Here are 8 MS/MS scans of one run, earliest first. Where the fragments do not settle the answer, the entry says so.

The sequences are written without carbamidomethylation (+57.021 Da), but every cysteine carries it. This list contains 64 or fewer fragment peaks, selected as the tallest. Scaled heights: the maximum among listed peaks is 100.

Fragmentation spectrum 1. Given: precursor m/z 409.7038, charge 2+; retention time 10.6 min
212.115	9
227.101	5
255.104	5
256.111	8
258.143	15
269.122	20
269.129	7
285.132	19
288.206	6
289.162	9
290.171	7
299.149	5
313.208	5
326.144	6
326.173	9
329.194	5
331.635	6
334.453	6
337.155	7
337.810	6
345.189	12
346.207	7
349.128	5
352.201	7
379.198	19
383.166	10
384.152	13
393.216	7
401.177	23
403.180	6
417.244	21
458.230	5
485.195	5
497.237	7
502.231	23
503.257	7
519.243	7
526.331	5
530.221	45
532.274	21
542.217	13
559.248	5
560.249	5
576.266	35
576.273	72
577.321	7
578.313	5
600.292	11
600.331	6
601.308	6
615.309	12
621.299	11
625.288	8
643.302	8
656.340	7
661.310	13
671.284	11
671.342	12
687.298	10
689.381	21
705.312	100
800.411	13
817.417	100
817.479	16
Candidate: IETNADR
Estimated probability: 55%
Close rivals: none in contention
Precursor neutral mass: 817.393 Da
Ions assigned: 326.173 is b3-H2O, 458.230 is b4, 559.248 is y5-NH3, 576.273 is y5, 687.298 is y6-H2O, 705.312 is y6

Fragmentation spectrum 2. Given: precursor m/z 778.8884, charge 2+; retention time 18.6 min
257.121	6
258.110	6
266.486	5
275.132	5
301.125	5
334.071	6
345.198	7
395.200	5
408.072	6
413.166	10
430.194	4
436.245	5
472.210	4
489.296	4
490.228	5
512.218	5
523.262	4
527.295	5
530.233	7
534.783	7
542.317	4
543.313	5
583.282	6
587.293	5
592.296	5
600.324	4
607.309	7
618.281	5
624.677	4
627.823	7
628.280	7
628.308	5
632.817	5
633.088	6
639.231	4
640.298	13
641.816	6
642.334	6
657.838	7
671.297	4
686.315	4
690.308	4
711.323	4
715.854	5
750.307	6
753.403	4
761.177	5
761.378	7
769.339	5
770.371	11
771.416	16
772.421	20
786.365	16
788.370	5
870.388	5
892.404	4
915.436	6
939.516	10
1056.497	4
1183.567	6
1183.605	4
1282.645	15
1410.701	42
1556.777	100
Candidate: unassigned
Precursor neutral mass: 1555.762 Da

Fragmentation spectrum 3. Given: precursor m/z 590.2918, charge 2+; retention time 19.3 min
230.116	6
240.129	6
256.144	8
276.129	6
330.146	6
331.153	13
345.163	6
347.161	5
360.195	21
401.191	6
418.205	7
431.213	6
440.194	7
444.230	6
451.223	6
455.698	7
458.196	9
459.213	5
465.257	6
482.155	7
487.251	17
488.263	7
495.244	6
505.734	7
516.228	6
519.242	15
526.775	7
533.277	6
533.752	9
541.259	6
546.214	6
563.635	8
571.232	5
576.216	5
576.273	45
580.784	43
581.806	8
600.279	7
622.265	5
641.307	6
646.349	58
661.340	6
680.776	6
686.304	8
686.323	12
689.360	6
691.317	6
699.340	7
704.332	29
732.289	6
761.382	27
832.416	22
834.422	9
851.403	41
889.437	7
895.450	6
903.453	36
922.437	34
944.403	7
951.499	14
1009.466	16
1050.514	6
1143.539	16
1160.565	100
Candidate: no peptide assigned
Precursor neutral mass: 1178.569 Da
A peptide near this m/z would explain some peaks: QFAADGSVQGAK [z=2] - 646.349 is y7, 761.382 is y8, 832.416 is y9, 903.453 is y10, 1050.514 is y11

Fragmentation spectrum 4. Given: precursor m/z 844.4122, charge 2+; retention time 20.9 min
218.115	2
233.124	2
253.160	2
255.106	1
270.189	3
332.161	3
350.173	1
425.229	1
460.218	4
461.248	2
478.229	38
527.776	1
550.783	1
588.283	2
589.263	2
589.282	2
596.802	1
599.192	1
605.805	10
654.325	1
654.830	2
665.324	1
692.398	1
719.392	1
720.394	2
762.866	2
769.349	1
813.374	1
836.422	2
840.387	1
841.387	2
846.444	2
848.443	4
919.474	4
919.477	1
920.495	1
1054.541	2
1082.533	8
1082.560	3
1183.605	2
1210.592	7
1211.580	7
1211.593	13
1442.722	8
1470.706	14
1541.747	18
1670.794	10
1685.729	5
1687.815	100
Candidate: unknown
Precursor neutral mass: 1686.810 Da

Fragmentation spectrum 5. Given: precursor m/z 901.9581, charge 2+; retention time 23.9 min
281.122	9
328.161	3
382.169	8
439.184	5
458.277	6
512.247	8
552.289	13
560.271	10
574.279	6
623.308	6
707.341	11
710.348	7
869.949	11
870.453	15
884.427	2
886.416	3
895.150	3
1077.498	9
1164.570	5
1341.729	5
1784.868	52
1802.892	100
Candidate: not identified
Precursor neutral mass: 1801.902 Da

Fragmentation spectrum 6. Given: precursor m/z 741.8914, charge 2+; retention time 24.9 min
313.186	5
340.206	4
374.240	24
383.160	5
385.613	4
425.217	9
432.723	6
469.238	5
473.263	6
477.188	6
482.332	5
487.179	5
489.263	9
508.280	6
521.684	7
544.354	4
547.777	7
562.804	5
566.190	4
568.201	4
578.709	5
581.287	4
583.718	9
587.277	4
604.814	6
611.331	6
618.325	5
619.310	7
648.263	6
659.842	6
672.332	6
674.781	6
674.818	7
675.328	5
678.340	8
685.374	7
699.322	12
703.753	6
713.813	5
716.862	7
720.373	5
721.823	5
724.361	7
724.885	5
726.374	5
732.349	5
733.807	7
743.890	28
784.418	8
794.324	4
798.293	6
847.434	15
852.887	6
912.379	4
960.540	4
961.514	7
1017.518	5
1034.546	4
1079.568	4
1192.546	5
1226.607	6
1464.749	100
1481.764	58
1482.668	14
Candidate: unassigned
Precursor neutral mass: 1481.768 Da

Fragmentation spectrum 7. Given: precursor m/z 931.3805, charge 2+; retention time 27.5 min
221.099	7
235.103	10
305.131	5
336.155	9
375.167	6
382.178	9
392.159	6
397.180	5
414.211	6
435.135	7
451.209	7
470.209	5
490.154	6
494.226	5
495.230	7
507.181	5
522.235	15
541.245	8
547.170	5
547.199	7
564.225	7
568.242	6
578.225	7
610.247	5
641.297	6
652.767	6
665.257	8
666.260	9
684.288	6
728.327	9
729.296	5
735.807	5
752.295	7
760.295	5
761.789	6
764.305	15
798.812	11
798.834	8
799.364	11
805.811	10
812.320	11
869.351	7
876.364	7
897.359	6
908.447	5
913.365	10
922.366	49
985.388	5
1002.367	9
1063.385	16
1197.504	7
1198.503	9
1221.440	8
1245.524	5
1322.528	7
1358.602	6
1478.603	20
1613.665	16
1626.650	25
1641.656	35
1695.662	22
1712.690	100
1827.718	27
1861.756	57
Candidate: not identified
Precursor neutral mass: 1860.746 Da

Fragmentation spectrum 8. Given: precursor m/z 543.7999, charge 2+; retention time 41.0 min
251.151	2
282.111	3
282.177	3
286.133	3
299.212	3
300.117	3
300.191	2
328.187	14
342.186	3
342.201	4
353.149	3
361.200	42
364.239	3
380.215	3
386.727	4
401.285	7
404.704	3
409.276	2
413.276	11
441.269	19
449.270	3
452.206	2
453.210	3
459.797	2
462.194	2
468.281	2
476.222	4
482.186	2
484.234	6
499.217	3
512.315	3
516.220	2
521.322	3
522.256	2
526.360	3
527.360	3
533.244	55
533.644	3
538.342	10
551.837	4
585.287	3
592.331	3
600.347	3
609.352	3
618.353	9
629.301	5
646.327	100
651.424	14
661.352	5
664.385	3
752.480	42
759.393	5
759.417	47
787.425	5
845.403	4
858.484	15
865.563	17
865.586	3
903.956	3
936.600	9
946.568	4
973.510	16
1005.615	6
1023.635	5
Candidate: not identified
Precursor neutral mass: 1085.585 Da

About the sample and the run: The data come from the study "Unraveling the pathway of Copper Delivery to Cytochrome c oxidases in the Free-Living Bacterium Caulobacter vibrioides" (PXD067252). Biological source: Caulobacter vibrioides NA1000. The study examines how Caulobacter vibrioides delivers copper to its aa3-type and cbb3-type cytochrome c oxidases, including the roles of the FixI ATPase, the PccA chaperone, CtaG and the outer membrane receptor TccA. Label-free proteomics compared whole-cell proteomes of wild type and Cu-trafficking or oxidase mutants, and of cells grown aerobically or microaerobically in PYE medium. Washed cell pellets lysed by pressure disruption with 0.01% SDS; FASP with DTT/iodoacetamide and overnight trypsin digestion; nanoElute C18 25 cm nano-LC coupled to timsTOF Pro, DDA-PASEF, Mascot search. Conditions of this sample: strain: NA1000; material: whole cells. The protease used was trypsin. The instrument was timsTOF Pro.